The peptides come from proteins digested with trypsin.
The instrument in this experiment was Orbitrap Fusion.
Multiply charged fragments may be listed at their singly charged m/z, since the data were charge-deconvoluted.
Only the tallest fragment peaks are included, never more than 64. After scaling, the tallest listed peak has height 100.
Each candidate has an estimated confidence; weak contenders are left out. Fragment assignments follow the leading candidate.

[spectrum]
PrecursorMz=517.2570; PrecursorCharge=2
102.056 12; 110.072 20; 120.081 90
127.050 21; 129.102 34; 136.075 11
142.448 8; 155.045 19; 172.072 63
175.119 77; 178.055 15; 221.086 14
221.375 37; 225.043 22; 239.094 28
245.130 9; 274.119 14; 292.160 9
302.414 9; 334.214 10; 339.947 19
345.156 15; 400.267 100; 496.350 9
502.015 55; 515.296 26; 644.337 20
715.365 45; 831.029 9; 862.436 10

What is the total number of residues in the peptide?
9 residues.

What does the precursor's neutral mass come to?
By the relation M = (m/z − 1.00728) × 2, M is 1032.499 Da.

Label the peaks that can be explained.
y1 175.119 | y3 400.267 | y4 515.296 | y5 644.337 | y6 715.365 | y7 862.436 | b2 172.072 | b2-NH3 155.045 | immonium E 102.056 | immonium F 120.081

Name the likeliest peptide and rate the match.
GNFAEDPKR
Est. probability: 0.99

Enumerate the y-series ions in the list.
y1, y3, y4, y5, y6 and y7.